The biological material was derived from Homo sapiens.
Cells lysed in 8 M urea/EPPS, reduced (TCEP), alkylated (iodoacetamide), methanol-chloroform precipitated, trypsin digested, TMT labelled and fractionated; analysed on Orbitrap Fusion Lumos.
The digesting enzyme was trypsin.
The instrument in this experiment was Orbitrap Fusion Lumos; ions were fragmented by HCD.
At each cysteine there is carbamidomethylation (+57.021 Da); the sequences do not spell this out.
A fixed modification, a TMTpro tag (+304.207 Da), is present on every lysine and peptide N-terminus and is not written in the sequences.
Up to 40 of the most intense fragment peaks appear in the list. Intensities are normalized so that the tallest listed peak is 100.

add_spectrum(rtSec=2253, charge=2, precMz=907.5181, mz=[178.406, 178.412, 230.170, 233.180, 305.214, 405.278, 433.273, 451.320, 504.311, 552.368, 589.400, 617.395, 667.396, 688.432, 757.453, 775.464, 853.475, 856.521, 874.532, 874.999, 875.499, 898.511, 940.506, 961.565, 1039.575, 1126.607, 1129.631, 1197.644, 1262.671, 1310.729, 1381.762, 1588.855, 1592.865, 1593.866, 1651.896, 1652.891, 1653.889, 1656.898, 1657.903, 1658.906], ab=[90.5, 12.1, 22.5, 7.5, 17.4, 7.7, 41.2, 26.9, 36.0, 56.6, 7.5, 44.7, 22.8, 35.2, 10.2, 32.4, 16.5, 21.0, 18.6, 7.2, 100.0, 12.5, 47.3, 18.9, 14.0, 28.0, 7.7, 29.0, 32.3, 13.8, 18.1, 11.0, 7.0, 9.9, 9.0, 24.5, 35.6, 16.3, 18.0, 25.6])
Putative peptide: QALASVSWDTK
Reliability: 99%
Close rivals: none close
Modifications: only the fixed ones | Elemental formula: C69[13C]14H134N16[15N]4O24 | Calculated monoisotopic mass: 1813.0231 Da | Error: -0.8 ppm | Explained intensity: 61% | Bond coverage: 10 of 10
Peak labels:
552.368 y2
940.506 y5
617.395 b3
433.273 b1
504.311 b2
688.432 b4
775.464 b5
1262.671 b9
1197.644 y8
1126.607 y7
451.320 y1
667.396 y3
856.521 b6-H2O
961.565 b7
874.532 b6
1381.762 y10
305.214 cleaved tag
853.475 y4
1039.575 y6
1310.729 y9
898.511 p-H2O 2+
757.453 b5-H2O
1129.631 b8-H2O
405.278 a1
589.400 a3